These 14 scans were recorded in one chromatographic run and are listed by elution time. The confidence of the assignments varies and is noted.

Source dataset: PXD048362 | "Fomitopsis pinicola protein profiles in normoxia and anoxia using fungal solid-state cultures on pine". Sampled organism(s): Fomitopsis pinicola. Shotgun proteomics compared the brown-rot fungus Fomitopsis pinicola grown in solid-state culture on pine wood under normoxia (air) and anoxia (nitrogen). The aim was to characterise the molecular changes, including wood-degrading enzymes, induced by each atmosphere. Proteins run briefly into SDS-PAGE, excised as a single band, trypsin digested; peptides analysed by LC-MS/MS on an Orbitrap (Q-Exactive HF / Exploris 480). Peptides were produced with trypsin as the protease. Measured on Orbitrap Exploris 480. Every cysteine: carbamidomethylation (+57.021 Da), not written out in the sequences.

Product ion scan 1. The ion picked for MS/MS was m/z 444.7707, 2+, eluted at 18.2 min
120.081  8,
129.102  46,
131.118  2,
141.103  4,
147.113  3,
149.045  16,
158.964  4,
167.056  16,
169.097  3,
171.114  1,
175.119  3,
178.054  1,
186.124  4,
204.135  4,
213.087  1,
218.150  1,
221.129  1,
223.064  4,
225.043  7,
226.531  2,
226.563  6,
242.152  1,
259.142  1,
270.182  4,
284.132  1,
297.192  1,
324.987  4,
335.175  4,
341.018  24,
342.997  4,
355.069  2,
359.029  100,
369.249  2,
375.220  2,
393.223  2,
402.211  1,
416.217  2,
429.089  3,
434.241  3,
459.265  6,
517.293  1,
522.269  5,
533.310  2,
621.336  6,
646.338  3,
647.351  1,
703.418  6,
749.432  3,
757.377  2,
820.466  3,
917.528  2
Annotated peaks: y1 +K 147.11, y2 +G 204.14, y3 +M 335.18, y4 +V 434.24, y5 +V 533.31, y7 +GI 703.42, b2 +GK 186.12, y1-H2O 129.10, b2-NH3 169.10
Putative IDs:
1. GKGIVVMGK, probability 0.90
Mods: none | Precursor neutral mass: 887.527 Da
Further peaks fit a co-eluting peptide: TKADPAKVEAFR, charge 3, m/z 444.91; its peaks: y1 175.12, y3 393.22, b4 416.22, y4 522.27, y5 621.34, y6 749.43, y7 820.47

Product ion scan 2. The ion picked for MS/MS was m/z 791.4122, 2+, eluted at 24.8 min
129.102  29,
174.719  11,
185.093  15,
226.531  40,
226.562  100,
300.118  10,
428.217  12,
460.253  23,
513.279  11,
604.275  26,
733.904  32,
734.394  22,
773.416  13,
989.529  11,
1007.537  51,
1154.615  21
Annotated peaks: y4 513.28, y6 +FI 773.42, y8 +PH 1007.54, y9 +F 1154.62, y12^2 +PSK 733.90, b3 +DPS 300.12, b4 +K 428.22, y1-H2O 129.10, y8-H2O 989.53, a2 185.09, int PSKF 460.25
Putative IDs:
1. DPSKFPHFIHTQK, probability 0.99
Mods: none | Precursor neutral mass: 1580.810 Da

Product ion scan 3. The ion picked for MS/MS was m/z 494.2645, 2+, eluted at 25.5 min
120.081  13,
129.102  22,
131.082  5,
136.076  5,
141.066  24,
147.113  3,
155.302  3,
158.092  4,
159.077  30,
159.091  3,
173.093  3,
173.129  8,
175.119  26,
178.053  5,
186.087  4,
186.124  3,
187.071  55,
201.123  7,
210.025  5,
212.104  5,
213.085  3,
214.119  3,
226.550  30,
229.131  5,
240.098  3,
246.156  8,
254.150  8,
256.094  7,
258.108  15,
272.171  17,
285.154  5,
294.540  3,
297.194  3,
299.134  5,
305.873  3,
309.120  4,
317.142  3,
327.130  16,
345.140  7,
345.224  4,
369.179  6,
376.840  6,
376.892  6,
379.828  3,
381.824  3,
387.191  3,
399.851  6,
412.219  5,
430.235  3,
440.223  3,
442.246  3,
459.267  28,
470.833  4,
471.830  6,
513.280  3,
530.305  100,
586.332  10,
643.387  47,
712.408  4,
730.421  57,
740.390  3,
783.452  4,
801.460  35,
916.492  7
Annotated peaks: y1 +R 175.12, y2 +A 246.16, y3 +V 345.22, y4 +N 459.27, y5 +A 530.31, y6 +L 643.39, y7 +S 730.42, y8 +A 801.46, y9 +D 916.49, b2 +AD 187.07, b3 +A 258.11, b4 +S 345.14, y1-NH3 158.09, y2-NH3 229.13, y4-NH3 442.25, y5-NH3 513.28, y7-H2O 712.41, y8-H2O 783.45, b3-H2O 240.10, b4-H2O 327.13, a2 159.08, int SL-CO 173.13, int AN 186.09, int NV-CO 186.12, int SL 201.12, int NV 214.12, int ANV 285.15
Putative IDs:
1. ADASLANVAR, probability 0.99
Mods: none | Precursor neutral mass: 986.514 Da

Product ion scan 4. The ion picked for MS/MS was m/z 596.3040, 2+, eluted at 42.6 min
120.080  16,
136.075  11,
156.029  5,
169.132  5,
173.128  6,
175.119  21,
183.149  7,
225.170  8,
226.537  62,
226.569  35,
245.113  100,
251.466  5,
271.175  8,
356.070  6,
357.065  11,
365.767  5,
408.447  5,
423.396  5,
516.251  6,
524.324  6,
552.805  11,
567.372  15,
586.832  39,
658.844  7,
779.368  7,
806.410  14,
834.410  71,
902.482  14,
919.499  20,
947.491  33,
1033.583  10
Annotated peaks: y2 +PE 245.11, b7 834.41, b8 +L 947.49, a8 919.50, Y immonium 136.08
Putative IDs:
1. TNRYVAELPE, probability 0.60
Precursor neutral mass: 1190.593 Da

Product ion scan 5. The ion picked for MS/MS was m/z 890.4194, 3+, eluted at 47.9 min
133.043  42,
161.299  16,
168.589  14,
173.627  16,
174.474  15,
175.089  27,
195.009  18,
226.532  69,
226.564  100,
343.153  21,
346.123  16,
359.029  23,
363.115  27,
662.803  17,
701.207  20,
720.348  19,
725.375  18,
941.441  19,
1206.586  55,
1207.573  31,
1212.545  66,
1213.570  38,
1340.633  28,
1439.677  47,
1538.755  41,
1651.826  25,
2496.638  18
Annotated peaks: y6 725.38, y8 +TD 941.44, y11 +GDV 1212.55, y12 +Q 1340.63, y13 +V 1439.68, y13^2 720.35, y14 +V 1538.76, y15 +I 1651.83, b3 +AMC 363.12, a2 175.09, int TDE 346.12, C(cam) immonium 133.04
Putative IDs:
1. AMCANQDQVIVVQGDVTDEHGVQR, probability 0.90
Mods: only the fixed ones | Precursor neutral mass: 2668.236 Da

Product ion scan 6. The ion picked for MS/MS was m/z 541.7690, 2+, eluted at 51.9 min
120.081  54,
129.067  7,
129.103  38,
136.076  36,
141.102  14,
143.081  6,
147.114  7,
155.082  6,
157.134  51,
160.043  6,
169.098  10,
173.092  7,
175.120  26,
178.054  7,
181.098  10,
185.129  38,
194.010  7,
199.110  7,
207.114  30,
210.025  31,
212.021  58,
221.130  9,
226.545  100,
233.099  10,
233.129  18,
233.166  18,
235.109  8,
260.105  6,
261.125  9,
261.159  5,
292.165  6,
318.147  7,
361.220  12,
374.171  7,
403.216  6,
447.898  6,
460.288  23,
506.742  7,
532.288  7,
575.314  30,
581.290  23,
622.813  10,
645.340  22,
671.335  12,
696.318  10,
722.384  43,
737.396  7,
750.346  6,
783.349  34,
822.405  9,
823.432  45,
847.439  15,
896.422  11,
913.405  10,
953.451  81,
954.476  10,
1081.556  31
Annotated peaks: y1 +R 175.12, y3 +VS 361.22, y4 +V 460.29, y5 +D 575.31, y6 +F 722.38, y7 +T 823.43, y8 +M 954.48, b2 +AG 129.07, b3 +M 260.11, y7-H2O^2 403.22, F immonium 120.08
Putative IDs:
1. AGMTFDVVSR, probability 0.99
Mods: none | Precursor neutral mass: 1081.523 Da

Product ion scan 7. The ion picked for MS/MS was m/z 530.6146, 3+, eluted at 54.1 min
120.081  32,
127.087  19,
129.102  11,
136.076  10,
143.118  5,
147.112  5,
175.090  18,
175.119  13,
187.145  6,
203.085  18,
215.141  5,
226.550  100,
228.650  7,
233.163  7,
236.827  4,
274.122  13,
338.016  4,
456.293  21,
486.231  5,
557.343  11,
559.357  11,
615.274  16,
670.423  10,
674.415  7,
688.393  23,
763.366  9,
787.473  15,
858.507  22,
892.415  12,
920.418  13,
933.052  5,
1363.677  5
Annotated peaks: y1 +R 175.12, y4 +PLA 456.29, y4^2 228.65, y5 +T 557.34, y6 +L 670.42, b4 486.23, b5 +E 615.27, b8 +FSA 920.42, a8 892.42, F immonium 120.08
Putative IDs:
1. RAEEEFSALTPLAR, probability 0.90
Mods: none | Precursor neutral mass: 1588.822 Da
Further peaks fit a co-eluting peptide: AMAVELSIAR, charge 2, m/z 530.80; its peaks: b2 203.09, b3 274.12, y5 559.36, y7 787.47, y8 858.51

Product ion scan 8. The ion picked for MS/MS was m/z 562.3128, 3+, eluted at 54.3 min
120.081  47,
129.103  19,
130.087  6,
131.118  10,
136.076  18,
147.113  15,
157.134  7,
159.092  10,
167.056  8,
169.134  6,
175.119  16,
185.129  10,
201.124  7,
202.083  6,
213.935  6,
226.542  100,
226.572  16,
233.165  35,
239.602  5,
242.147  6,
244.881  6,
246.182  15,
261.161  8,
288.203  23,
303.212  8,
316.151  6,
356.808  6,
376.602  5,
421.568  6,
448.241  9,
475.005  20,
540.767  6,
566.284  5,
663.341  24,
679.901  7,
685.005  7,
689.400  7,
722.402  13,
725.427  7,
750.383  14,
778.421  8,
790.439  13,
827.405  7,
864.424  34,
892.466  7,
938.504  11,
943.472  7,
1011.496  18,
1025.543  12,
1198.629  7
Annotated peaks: y1 +K 147.11, y2 +V 246.18, y4 +SD 448.24, y13^2 722.40, b2 +LQ 242.15, b6 725.43, b9 +ENG 1025.54, y1-H2O 129.10, y1-NH3 130.09, y9-NH3 943.47
Putative IDs:
1. LQIRVDENGVISDVK, probability 0.90
Mods: none | Precursor neutral mass: 1683.917 Da

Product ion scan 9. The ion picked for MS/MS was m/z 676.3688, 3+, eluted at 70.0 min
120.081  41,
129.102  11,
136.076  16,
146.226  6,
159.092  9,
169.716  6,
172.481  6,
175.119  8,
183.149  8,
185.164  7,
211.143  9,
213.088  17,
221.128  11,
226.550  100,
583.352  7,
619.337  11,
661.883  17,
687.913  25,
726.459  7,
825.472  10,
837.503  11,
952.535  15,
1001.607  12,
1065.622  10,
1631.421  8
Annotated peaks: y1 +R 175.12, y8 837.50, y9 +D 952.54, y10 +I 1065.62, y13^2 +PIV 687.91, y16^2 +SST 825.47, b2-H2O 213.09, F immonium 120.08
Putative IDs:
1. (ac)-STFSSTPIVIDGKGHLLGR, probability 0.90
Mods: acetylation on the N-terminus | Precursor neutral mass: 2026.085 Da

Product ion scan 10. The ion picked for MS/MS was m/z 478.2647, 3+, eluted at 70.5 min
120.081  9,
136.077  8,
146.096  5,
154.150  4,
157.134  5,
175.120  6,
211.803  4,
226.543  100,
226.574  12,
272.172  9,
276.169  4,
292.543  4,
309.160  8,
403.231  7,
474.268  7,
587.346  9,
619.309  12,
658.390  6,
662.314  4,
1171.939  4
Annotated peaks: y4 403.23, y5 +A 474.27, y6 +L 587.35, y7 +A 658.39, b6 662.31, Y immonium 136.08
Putative IDs:
1. QAVYEALALAAQGK, probability 0.90
Mods: none | Precursor neutral mass: 1431.772 Da

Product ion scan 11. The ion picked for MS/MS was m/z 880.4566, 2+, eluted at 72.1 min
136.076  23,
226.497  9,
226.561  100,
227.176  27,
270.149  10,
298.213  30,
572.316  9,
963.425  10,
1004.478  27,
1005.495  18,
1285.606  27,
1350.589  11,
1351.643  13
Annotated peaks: y9 1004.48, b2 +IL 227.18, b3 +A 298.21
Putative IDs:
1. ILALPTM(ox)PNGVEFEGR, probability 0.60
Precursor neutral mass: 1758.899 Da

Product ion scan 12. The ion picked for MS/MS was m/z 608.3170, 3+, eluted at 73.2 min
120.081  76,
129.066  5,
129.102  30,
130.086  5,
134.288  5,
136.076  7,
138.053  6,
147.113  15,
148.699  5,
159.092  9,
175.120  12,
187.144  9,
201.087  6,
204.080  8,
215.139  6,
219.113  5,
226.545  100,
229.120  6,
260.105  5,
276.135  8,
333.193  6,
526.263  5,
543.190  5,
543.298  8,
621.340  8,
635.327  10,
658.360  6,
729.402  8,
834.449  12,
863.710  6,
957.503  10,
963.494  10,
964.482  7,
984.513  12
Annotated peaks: y1 +K 147.11, y2 +W 333.19, y8 957.50, b2 +GA 129.07, b3 +F 276.14, y1-H2O 129.10, y1-NH3 130.09, F immonium 120.08, Y immonium 136.08, W immonium 159.09
Putative IDs:
1. GAFAEYVKVEPDLAWK, probability 0.90
Mods: none | Precursor neutral mass: 1821.929 Da

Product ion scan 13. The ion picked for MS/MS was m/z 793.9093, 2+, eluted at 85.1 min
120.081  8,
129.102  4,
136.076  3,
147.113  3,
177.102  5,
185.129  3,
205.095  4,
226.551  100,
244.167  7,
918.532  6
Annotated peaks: y1 +K 147.11, y2 +P 244.17, y8 918.53, b2 +GF 205.10, y1-H2O 129.10, a2 177.10, F immonium 120.08, Y immonium 136.08
Putative IDs:
1. GFDTFTPISTYIPK, probability 0.90
Mods: none | Precursor neutral mass: 1585.804 Da

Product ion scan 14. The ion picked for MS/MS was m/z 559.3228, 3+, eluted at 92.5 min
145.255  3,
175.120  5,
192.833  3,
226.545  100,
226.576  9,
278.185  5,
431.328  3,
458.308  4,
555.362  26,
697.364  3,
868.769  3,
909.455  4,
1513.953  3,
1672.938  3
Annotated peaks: y1 +R 175.12, y4 +GLL 458.31, y5 +P 555.36, y5^2 278.19, b6 697.36, b8 +PD 909.46
Putative IDs:
1. LGEIHFPDLVPGLLR, probability 0.90
Mods: none | Precursor neutral mass: 1674.947 Da